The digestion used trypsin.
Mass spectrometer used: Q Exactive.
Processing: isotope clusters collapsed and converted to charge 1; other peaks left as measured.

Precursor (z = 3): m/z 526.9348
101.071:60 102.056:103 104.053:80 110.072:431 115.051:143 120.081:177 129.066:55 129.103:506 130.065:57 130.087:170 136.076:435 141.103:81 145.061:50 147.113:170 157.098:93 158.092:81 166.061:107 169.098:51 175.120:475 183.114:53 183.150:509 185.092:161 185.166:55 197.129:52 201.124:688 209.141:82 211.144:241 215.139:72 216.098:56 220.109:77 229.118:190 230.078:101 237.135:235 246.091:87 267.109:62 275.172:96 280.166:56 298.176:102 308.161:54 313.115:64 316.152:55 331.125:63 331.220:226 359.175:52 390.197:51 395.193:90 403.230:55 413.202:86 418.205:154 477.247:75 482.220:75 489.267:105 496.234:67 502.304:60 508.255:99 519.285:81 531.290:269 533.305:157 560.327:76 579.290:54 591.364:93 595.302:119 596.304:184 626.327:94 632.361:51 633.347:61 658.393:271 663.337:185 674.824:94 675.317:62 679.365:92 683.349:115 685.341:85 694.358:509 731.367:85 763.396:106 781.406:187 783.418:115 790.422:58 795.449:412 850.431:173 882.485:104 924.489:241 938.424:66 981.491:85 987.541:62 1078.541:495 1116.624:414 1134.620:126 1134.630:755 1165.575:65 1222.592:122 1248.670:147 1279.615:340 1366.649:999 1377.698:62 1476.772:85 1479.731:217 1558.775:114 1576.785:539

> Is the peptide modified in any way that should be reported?
None to report.

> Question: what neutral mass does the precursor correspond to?
Evaluating 3 × (m/z − 1.00728) gives 1577.783 Da.

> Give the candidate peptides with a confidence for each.
  GGDTNPLEHVGVVER [high]

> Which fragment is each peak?
102.056  imm(E)
110.072  imm(H)
115.051  b2
158.092  y1-NH3
175.120  y1
230.078  b3
280.166  y5++
313.115  b4-H2O
331.125  b4
403.230  y3
477.247  int. PLEH
502.304  y4
519.285  y9++
658.393  y6
795.449  y7
924.489  y8
1116.624  y10-H2O
1134.630  y10
1248.670  y11

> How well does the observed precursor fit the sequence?
The deviation from the calculated m/z of 526.9339 is +1.8 ppm.

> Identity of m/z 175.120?
m/z 175.120 is assigned as y1, that is, the last residue (R), charge 1+.